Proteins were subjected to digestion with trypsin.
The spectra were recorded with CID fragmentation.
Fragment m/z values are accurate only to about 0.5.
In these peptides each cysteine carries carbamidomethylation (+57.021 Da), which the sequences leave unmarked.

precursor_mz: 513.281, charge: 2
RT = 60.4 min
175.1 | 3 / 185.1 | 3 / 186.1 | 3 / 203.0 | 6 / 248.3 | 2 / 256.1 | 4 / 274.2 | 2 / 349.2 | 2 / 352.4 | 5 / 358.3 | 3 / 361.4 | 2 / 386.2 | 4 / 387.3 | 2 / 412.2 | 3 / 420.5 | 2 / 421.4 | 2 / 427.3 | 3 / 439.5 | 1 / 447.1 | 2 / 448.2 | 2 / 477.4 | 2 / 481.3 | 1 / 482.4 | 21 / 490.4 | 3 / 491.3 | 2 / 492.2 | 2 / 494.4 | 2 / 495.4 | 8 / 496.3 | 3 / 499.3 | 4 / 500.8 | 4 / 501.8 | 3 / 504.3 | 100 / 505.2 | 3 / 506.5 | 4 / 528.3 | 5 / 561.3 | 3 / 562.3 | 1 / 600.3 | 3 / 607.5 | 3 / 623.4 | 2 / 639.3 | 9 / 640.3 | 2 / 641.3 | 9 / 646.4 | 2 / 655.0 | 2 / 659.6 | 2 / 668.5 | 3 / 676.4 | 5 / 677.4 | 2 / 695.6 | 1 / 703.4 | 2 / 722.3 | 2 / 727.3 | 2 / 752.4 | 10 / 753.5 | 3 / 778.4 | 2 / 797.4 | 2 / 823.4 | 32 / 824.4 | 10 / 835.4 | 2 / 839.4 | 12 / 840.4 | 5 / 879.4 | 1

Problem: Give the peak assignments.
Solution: 248.3 = y2, 639.3 = y5, 752.4 = y6, 823.4 = y7, 203.0 = b2, 185.1 = b2-H2O, 256.1 = b3-H2O, 175.1 = a2, 504.3 = precursor-H2O^2, 640.3 = y5 isotope, 753.5 = y6 isotope, 824.4 = y7 isotope

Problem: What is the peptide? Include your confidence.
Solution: TTALEYVTK (very high, 98%)